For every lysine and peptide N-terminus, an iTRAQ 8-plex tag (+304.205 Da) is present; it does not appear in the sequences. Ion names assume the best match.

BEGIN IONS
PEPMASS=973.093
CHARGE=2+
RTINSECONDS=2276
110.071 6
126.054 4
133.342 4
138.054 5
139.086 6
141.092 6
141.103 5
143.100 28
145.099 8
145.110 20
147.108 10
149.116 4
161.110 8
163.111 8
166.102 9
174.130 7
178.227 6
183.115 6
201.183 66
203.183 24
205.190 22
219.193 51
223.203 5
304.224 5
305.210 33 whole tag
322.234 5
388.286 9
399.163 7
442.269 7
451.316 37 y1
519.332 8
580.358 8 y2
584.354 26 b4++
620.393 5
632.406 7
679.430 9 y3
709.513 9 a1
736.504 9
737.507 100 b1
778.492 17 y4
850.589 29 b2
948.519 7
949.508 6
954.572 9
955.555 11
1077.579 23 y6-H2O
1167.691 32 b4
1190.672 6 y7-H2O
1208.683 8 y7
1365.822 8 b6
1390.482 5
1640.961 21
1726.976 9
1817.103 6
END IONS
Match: KIW(ox)DVVEK
Probability correct: 75%

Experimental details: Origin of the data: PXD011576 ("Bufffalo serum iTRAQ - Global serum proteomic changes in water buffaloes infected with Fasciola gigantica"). Sample from Bos taurus. The study examines how infection with the liver fluke Fasciola gigantica changes the serum proteome of water buffaloes, in search of diagnostic biomarkers. Infected and mock-infected buffaloes were sampled at 3, 42 and 70 days post-infection, and pooled serum samples were compared by iTRAQ 8-plex labelling. Selected proteins were then validated by PRM. Experimental condition: material: serum; extract: abundant protein depletion (ProteoMiner), tryptic peptides. The digest was prepared with trypsin. The spectra come from LTQ Orbitrap, and fragmentation was by HCD.